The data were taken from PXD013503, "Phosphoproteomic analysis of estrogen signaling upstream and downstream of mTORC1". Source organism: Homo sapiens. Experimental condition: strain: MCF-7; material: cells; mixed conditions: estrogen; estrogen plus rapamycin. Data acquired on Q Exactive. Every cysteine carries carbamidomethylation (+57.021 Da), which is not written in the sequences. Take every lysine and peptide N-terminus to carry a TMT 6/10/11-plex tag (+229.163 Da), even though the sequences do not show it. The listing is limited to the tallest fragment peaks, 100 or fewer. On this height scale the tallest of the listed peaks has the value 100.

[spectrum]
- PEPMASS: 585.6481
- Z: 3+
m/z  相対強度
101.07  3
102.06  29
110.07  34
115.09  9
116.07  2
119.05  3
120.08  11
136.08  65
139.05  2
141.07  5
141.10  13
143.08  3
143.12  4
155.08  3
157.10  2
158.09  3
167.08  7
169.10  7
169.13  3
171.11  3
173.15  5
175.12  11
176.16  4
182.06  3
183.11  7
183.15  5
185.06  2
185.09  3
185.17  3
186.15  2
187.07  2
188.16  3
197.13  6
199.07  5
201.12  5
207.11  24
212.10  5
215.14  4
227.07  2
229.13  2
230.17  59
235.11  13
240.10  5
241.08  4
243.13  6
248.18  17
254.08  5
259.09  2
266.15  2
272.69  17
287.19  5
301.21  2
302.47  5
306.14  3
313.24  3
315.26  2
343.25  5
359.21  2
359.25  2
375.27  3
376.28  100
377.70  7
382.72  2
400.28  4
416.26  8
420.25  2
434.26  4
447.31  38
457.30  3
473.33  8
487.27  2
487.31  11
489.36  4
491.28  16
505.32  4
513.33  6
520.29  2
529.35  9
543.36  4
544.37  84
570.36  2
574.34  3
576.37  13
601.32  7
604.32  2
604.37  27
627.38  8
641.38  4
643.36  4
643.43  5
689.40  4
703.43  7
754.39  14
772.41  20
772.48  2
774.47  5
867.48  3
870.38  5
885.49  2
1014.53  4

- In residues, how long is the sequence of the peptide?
  12 residues in total.

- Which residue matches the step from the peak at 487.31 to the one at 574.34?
  Here the gap is 87.03, a match for serine (S) with its residue mass of 87.03.

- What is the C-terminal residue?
  Lysine, symbol K.

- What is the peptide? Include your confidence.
  LGSSS[+79.9663]EIEVPAK
Estimated confidence: fairly confident
Could also be: LGSS[+79.9663]SEIEVPAK (doubtful)

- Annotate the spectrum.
  imm E at 102.06 | intact tag at 230.17 | y3²⁺ at 272.69 | a1 at 315.26 | b1 at 343.25 | y1-NH3 at 359.25 | y1 at 376.28 | b2 at 400.28 | y2 at 447.31 | b3 at 487.31 | y3 at 544.37 | b4 at 574.34 | b5-H3PO4 at 643.36 | y4 at 643.43 | b6-H3PO4 at 772.41 | y5 at 772.48 | b6 at 870.38 | b7-H3PO4 at 885.49 | b8-H3PO4 at 1014.53

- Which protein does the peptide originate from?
  MICOS complex subunit MIC27 (APOOL, Q6UXV4), residues 201 to 212.